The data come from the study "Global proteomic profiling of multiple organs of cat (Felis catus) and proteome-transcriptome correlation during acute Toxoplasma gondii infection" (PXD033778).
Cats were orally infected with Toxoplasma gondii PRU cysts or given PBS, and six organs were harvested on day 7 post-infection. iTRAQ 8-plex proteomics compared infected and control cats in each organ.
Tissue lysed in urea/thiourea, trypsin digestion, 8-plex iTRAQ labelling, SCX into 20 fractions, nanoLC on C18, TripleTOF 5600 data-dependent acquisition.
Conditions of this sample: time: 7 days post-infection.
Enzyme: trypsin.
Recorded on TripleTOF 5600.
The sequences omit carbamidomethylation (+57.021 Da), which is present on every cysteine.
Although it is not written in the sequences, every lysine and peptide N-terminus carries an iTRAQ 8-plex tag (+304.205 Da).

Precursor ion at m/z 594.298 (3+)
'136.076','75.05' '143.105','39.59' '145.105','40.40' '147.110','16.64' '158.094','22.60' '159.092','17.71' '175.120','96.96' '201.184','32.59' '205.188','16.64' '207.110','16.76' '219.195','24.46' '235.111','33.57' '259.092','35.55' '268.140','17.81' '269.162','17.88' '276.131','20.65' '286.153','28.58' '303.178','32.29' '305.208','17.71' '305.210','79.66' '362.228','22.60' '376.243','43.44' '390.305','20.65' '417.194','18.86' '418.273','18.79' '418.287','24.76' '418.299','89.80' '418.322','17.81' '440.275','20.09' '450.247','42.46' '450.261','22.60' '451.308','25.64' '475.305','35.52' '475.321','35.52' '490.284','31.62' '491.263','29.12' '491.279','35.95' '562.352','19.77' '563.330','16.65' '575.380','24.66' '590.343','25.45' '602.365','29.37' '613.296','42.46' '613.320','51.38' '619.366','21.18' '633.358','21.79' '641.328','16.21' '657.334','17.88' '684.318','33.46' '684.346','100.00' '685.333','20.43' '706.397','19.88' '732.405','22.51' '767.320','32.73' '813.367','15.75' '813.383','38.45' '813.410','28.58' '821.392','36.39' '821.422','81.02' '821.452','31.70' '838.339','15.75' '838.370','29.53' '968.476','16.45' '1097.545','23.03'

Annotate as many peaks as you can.
175.120 y1 +R; 303.178 y2 +Q; 450.247 y3 +F; 613.320 y4 +Y; 684.346 y5 +A; 813.383 y6 +E; 418.299 b1 +L; 475.321 b2 +G; 562.352 b3 +S; 619.366 b4 +G; 706.397 b5 +S; 821.422 b6 +D; 1097.545 b8 +FE; 158.094 y1-NH3; 286.153 y2-NH3; 390.305 a1; 136.076 Y immonium

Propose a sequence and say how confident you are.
{"LGSGSDFEAYFQR": "99%"}

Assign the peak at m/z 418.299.
m/z 418.299 is due to b1, that is, the first residue (L), charge 1+.